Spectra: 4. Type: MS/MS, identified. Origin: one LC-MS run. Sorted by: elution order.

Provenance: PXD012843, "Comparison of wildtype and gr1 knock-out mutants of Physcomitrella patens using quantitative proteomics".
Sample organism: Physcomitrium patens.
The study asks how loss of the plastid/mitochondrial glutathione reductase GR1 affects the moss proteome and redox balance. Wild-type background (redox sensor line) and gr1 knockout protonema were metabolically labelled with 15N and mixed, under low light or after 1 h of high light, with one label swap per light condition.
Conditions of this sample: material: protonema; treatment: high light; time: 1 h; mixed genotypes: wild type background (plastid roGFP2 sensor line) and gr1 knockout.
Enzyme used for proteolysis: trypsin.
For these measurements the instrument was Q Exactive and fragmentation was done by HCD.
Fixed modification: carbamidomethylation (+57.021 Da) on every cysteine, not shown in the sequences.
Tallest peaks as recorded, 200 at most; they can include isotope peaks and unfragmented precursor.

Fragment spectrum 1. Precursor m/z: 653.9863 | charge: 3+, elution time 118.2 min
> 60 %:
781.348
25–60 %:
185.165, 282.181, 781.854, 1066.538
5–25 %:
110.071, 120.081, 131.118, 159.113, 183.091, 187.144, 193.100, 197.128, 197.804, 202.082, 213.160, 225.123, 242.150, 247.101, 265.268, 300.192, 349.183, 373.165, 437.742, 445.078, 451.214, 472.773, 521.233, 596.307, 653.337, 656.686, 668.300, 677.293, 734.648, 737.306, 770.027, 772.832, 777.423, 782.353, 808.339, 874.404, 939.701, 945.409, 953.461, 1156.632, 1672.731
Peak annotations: {"349.183": "y3", "737.306": "y7", "808.339": "y8", "945.409": "y9", "668.300": "y12 2+", "781.348": "y14 2+", "874.404": "y16 2+", "213.160": "b2", "300.192": "b3", "772.832": "y14-NH3 2+", "282.181": "b3-H2O", "185.165": "a2", "197.128": "int. VP", "110.071": "Imm-H", "781.854": "y14 2+ iso1", "782.353": "y14 2+ iso2"}
Peptide candidates: {"LVSVPELNYHADSADSSR": 0.90}
Monoisotopic mass: 1958.9334 Da
Error: +1.9 ppm
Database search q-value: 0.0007
Stretches of unproven order: L1-V2, P5-E6, L7-Y9, D12-D15, S16-R18

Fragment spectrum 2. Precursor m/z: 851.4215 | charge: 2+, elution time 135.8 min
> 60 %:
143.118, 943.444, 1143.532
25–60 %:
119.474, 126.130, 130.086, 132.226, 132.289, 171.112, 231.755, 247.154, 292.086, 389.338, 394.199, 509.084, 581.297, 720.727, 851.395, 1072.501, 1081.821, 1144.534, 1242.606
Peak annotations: {"581.297": "y5", "943.444": "y8", "1072.501": "y9", "1143.532": "y10", "1242.606": "y11", "171.112": "b2", "130.086": "y1-NH3", "143.118": "a2", "1144.534": "y10 iso1"}
Peptide candidates: {"AVSTTVAESFQGFTEK": 0.90}
Monoisotopic mass: 1700.8257 Da
Error: +1.6 ppm
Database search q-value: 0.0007
Stretches of unproven order: A1-V2, S3-T5, S9-Q11, G12-K16

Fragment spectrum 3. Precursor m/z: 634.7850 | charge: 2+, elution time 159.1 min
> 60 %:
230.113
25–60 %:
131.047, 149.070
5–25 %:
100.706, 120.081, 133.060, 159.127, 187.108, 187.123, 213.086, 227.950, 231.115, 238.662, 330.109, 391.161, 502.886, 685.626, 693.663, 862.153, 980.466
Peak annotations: {"133.060": "y1", "230.113": "y2", "391.161": "b3", "213.086": "y2-NH3", "120.081": "Imm-F", "231.115": "y2 iso1"}
Peptide candidates: {"FENICFEVPN": 0.90}
Monoisotopic mass: 1267.5543 Da
Error: +0.9 ppm
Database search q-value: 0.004
Stretches of unproven order: F1-N3, I4-V8

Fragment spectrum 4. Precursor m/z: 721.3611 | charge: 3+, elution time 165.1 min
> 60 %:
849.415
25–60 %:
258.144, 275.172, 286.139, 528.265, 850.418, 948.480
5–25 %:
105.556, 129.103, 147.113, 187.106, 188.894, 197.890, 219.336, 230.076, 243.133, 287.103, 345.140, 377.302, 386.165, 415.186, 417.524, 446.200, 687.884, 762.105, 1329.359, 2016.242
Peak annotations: {"147.113": "y1", "275.172": "y2", "849.415": "y7", "948.480": "y8", "286.139": "b3", "415.186": "b4", "528.265": "b5", "129.103": "y1-H2O", "258.144": "a3", "187.106": "int. VS", "230.076": "int. ND", "243.133": "int. IE", "345.140": "int. SEQ", "386.165": "int. VGND", "850.418": "y7 iso1"}
Peptide candidates: {"DGIELSTIVGNDVSEQMVQK": 0.90}
Monoisotopic mass: 2161.0573 Da
Error: +1.9 ppm
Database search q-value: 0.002
Stretches of unproven order: D1-I3, S6-D12, S14-V18